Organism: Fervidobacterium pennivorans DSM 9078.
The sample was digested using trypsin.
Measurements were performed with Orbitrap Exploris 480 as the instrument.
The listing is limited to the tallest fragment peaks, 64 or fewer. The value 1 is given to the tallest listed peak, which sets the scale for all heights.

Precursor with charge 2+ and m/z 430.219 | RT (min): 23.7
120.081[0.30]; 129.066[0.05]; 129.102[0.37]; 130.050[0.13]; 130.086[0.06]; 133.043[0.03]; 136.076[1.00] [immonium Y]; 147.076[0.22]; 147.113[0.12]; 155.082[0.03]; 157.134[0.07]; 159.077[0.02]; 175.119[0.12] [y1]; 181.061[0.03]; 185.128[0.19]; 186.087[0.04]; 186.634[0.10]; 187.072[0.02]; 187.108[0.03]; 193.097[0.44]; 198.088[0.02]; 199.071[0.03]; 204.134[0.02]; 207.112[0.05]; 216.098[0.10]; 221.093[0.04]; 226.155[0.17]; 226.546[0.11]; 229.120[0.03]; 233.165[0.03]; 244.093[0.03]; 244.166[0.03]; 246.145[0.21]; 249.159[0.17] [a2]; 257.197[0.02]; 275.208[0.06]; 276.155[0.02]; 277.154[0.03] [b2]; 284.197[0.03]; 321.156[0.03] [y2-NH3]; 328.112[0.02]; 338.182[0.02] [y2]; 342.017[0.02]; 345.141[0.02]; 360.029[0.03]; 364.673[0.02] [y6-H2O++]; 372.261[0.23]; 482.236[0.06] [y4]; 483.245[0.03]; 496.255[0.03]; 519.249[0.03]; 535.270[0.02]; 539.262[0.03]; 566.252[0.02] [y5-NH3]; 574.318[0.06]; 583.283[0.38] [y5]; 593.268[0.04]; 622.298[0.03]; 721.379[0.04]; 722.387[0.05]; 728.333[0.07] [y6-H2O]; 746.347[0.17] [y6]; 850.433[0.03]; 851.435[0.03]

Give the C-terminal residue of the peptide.
R = arginine.

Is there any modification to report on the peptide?
The answer is no.

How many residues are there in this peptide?
7 residues in total.

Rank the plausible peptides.
IYTGSYR [secure, 98%]

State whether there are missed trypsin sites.
No.

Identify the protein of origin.
Isoaspartyl dipeptidase (Ferpe_1634, H9UDV0), residues 124 to 130.